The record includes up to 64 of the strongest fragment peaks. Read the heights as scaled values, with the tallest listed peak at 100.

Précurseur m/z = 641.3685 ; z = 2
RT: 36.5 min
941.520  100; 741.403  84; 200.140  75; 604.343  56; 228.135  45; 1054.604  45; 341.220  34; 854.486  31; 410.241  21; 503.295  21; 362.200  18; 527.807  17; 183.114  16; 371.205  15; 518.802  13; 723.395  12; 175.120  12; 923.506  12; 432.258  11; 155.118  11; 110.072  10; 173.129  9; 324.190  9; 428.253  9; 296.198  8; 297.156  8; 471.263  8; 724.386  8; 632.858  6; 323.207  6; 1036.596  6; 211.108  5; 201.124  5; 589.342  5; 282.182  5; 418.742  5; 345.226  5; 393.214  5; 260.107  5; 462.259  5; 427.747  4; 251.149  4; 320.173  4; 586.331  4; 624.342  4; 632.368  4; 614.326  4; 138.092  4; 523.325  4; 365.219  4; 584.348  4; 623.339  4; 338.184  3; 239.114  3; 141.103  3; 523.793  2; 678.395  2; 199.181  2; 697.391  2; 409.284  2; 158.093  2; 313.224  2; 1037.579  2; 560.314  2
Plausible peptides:
1. NLLSLHTASGLR, confident, 99%
Modified residues: none | Formula: C55H96N18O17 | Calculated monoisotopic mass: 1280.7201 Da | Matched intensity: 90% | Cleavages seen: 10 of 11 | Species: Homo sapiens | Measured neutral mass: 1280.722 Da | Residues whose order the peaks leave open: G10-L11
Annotation:
941.520  100 y9+; 741.403  84 y7+; 200.140  75 a2+; 604.343  56 y6+; 228.135  45 b2+; 1054.604  45 y10+; 341.220  34 b3+; 854.486  31 y8+; 410.241  21 b4-H2O+; 503.295  21 y5+; 362.200  18 y7-H2O++; 527.807  17 y10++; 183.114  16 int LS-H2O; 371.205  15 y7++; 518.802  13 y10-H2O++; 723.395  12 y7-H2O+; 175.120  12 y1+; 923.506  12 y9-H2O+; 432.258  11 y4+; 155.118  11 none; 110.072  10 Imm-H; 173.129  9 int LS-CO; 324.190  9 b3-NH3+; 428.253  9 b4+; 296.198  8 none; 297.156  8 none; 471.263  8 y9++; 724.386  8 none; 632.858  6 precursor-NH3++; 323.207  6 b3-H2O+; 1036.596  6 y10-H2O+; 211.108  5 b2-NH3+; 201.124  5 int LS; 589.342  5 none; 282.182  5 none; 418.742  5 y8-H2O++; 345.226  5 y3+; 393.214  5 none; 260.107  5 none; 462.259  5 y9-H2O++; 427.747  4 y8++; 251.149  4 int LH; 320.173  4 int SLH-H2O; 586.331  4 y6-H2O+; 624.342  4 none; 632.368  4 precursor-H2O++; 614.326  4 none; 138.092  4 none; 523.325  4 b5-H2O+; 365.219  4 none; 584.348  4 y11++; 623.339  4 none; 338.184  3 int SLH; 239.114  3 int HT; 141.103  3 none; 523.793  2 none; 678.395  2 b6+; 199.181  2 none; 697.391  2 none; 409.284  2 none; 158.093  2 y1-NH3+; 313.224  2 a3+; 1037.579  2 y10-NH3+; 560.314  2 none

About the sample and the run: Derived from Homo sapiens. Fragmentation used: HCD.